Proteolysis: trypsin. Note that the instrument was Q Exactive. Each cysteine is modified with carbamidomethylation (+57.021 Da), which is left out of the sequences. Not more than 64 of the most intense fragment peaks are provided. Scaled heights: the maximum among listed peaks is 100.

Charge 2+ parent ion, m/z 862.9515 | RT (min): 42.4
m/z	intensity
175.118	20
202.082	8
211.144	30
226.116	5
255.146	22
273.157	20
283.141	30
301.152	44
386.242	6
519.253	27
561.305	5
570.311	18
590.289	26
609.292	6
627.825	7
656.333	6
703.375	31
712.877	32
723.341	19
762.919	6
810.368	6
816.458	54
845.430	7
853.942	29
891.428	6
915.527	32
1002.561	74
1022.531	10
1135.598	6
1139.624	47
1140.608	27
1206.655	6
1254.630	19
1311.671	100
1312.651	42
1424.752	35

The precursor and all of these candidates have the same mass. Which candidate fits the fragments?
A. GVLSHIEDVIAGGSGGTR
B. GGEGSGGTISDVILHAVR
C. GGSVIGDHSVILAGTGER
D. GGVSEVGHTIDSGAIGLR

GGSVIGDHSVILAGTGER, labeled C. Series b and y, matched ions: 1 for A, 1 for B, 22 for C and 8 for D.

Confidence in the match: near certain
Peaks accounted for: 175.118 = y1; 202.082 = b3; 273.157 = a4; 283.141 = b4-H2O; 301.152 = b4; 519.253 = y5; 561.305 = y11-H2O(2+); 570.311 = y11(2+); 590.289 = y6; 627.825 = y12(2+); 656.333 = y13(2+); 703.375 = y7; 712.877 = y14(2+); 723.341 = b8; 810.368 = b9; 816.458 = y8; 853.942 = parent-H2O(2+); 891.428 = b10-H2O; 915.527 = y9; 1002.561 = y10; 1022.531 = b11; 1135.598 = b12; 1139.624 = y11; 1206.655 = b13; 1254.630 = y12; 1311.671 = y13; 1424.752 = y14